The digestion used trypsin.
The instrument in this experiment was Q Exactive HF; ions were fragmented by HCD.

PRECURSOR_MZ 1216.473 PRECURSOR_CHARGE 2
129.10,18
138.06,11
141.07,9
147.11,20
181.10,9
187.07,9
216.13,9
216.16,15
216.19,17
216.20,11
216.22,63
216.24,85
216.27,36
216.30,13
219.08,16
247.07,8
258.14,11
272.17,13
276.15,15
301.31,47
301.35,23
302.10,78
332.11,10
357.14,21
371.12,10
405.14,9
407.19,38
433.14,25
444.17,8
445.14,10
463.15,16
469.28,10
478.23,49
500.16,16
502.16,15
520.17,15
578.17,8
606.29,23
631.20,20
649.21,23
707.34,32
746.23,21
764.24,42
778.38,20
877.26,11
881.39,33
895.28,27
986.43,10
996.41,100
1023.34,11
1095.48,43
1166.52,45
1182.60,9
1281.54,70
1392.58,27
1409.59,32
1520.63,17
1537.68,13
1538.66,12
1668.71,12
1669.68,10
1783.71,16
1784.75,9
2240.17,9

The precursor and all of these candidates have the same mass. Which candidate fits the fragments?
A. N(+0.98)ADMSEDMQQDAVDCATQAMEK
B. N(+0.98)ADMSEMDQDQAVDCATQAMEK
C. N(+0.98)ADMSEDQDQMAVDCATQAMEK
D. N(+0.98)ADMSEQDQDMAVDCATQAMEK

Candidate A: N(+0.98)ADMSEDMQQDAVDCATQAMEK.

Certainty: 0.99
Ions assigned:
129.10  y1-H2O
147.11  y1
187.07  b2
219.08  internal-MS
247.07  internal-DM
258.14  y2-H2O
276.15  y2
302.10  b3
332.11  internal-SED
405.14  a4
407.19  y3
433.14  b4
463.15  internal-DMSE
478.23  y4
502.16  b5-H2O
520.17  b5
606.29  y5
631.20  b6-H2O
649.21  b6
707.34  y6
746.23  b7-H2O
764.24  b7
778.38  y7
877.26  b8-H2O
881.39  y8
895.28  b8
996.41  y9
1023.34  b9
1095.48  y10
1166.52  y11
1281.54  y12
1392.58  y13-NH3
1409.59  y13
1520.63  y14-NH3
1537.68  y14
1668.71  y15
1783.71  y16